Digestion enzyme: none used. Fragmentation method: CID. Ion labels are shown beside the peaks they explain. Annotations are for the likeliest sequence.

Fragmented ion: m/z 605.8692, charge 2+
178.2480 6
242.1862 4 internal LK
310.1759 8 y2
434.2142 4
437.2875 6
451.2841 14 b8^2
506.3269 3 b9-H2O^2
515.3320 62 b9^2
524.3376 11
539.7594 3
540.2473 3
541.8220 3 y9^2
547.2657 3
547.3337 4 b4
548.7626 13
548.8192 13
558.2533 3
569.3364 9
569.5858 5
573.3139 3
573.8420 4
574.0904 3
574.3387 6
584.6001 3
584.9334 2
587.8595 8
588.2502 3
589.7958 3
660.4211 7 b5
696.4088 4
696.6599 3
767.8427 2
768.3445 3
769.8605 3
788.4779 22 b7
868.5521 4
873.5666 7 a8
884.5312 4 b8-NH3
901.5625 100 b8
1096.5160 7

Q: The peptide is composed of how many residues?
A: 10 residues long.

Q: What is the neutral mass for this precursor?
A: Take the m/z, subtract 1.00728, multiply what remains by 2, and you get 1209.724 Da.

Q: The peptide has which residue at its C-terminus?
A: Y (tyrosine).

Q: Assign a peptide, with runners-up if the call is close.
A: KRVYLGALKY, almost certain

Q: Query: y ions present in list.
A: y2 and y9.

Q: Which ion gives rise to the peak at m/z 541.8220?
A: Assignment for m/z 541.8220: y9^2, i.e. the last 9 residues (RVYLGALKY), charge 2+.

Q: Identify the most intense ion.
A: The ion b8 gives the peak at m/z 901.5625; it corresponds to the first 8 residues (KRVYLGAL), charge 1+.

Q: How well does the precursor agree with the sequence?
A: Against the calculated m/z of 605.8690, the error is +0.4 ppm.